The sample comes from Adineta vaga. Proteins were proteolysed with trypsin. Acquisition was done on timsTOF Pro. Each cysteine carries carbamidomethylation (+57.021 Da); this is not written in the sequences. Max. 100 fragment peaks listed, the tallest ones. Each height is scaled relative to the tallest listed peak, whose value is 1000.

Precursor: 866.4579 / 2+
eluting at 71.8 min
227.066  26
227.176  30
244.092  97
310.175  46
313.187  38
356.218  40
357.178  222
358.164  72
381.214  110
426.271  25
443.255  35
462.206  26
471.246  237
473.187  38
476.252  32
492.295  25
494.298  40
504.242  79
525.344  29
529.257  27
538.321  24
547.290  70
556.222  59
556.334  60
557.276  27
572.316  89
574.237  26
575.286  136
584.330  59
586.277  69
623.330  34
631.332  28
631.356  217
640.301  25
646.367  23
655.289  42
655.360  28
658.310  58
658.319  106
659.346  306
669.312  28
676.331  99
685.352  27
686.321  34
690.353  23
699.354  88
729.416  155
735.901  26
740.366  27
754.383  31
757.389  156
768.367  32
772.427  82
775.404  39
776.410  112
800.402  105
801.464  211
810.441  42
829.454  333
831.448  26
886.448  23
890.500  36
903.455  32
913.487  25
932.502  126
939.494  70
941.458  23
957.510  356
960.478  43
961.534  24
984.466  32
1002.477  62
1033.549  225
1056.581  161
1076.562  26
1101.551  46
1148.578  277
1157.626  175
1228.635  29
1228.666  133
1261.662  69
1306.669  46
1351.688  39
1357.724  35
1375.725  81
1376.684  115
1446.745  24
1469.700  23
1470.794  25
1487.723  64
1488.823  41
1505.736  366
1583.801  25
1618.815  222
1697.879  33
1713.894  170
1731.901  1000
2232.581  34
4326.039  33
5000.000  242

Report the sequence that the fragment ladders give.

The 2+ precursor at m/z 866.4579 corresponds to a neutral mass of 1730.901 Da.

We read the y series from the C-terminus, starting from water plus a proton (19.018):
y2 310.175: +291.157 = a gap (could be K + Y, in either order)
y3 381.214: +71.039 = A
y4 494.298: +113.084 = L/I
y5 631.356: +137.058 = H
y7 801.464: +170.108 = a gap (could be A + V, or G + L/I, in either order)
y8 932.502: +131.038 = M
y9 1033.549: +101.047 = T
y10 1148.578: +115.029 = D
y11 1261.662: +113.084 = L/I
y12 1376.684: +115.022 = D
y13 1505.736: +129.052 = E
y14 1618.815: +113.079 = L/I
Remaining mass between the last y ion and MH+: 113.09 = L/I

We read the b series from the N-terminus, starting from a proton (1.007):
b2 227.176: +226.169 = tentatively L/I + L/I
b3 356.218: +129.042 = E
b4 471.246: +115.028 = D
b5 584.330: +113.084 = L/I
b6 699.354: +115.024 = D
b7 800.402: +101.048 = T
b9 1002.477: +202.075 = a gap (could be A + M, or D + S, in either order)
b10 1101.551: +99.074 = V
b12 1351.688: +250.137 = a gap (could be H + L/I, in either order)
Taking water and the last b ion from MH+ leaves 362.21 = residues not identified by this step

Between the cleavages of b 1002.477 and y 801.464, by the precursor mass: 71.03 = A

Combined: LLEDLDTMAVHLA[291.157]. These steps give only the mass of each gap. L stands for leucine or isoleucine, which have the same mass.

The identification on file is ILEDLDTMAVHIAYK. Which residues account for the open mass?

- YK: calculated 291.158, observed 291.157
Its calculated mass is 1730.891 Da, and the precursor gives 1730.901.

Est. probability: 99%
Fragment annotation:
y2: 310.175
y3: 381.214
y4: 494.298
y5: 631.356
y7: 801.464
y8: 932.502
y9: 1033.549
y10: 1148.578
y11: 1261.662
y11(2+): 631.332
y12: 1376.684
y13: 1505.736
y14: 1618.815
b2: 227.176
b3: 356.218
b4: 471.246
b5: 584.330
b6: 699.354
b7: 800.402
b9: 1002.477
b10: 1101.551
b12: 1351.688
y13-H2O: 1487.723
b9-H2O: 984.466
a5: 556.334
precursor: 1731.901
int EDLD: 473.187